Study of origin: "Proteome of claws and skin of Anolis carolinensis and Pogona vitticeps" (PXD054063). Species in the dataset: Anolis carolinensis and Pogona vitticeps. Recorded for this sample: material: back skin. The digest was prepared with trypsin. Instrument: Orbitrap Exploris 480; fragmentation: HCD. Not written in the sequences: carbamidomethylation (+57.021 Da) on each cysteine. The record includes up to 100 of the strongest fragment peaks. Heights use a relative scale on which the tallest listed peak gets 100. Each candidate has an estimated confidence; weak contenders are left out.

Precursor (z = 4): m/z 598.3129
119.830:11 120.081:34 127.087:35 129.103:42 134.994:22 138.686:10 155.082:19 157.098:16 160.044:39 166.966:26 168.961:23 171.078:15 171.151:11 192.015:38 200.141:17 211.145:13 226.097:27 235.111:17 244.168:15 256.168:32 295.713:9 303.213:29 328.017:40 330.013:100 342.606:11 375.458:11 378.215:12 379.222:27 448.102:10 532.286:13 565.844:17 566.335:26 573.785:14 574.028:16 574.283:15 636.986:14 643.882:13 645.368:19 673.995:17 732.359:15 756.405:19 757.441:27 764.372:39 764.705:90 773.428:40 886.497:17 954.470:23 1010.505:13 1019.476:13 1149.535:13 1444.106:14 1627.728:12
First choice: VGVVQYSHEGTFEAIQLNDKR
Match probability: 90%
Modified residues: none | Elemental formula: C105H164N30O34 | Monoisotopic mass: 2389.2026 Da | Matched intensity: 35% | Backbone bonds with an ion: 9 of 20 | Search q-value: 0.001 | Precursor neutral mass: 2389.222 Da
Peaks accounted for: 120.081: imm(F); 129.103: a2; 157.098: b2; 256.168: b3; 303.213: y2; 378.215: y6-H2O++; 532.286: y4; 645.368: y5; 756.405: y6-NH3; 764.372: y20+++; 764.705: y20+++ isotope; 773.428: y6; 886.497: y7; 954.470: y16++